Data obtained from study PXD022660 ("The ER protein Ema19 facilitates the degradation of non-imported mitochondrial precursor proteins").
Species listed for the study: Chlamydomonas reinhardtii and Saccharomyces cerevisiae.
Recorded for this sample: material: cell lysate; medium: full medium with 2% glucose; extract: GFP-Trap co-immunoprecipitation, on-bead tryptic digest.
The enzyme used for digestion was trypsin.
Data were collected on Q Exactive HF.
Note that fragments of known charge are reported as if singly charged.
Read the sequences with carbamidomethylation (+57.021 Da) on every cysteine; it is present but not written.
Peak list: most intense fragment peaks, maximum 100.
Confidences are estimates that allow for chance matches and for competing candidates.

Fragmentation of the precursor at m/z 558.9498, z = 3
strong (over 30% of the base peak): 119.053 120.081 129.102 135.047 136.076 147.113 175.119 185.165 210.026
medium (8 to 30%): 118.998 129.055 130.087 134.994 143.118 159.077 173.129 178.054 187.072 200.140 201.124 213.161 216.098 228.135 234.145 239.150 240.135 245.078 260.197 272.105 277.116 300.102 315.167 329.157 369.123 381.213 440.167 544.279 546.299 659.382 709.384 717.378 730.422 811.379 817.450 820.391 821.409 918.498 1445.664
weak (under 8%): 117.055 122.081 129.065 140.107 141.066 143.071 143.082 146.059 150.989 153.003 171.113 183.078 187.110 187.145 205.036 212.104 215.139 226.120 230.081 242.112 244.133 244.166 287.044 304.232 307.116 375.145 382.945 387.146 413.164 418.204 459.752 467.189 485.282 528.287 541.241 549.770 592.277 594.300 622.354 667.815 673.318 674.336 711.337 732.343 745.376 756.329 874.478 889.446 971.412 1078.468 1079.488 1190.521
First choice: LVQKQEEFEYFSK [99%]
Modified residues: none
Molecular formula: C78H115N17O24
Precursor mass error: -1.5 ppm
Share of listed intensity explained: 36%
Cleavages seen: 9 of 12
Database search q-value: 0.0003
Taxon: Saccharomyces cerevisiae
Explained peaks: y1 (147.113), y2 (234.145), y3 (381.213), y4 (544.279), y5 (673.318), y6 (820.391), y8 (1078.468), y10 2+ (667.815), b2 (213.161), y1-H2O (129.102), y1-NH3 (130.087), y11-NH3 (1445.664), b6-NH3 (709.384), a2 (185.165), F immonium (120.081), Y immonium (136.076)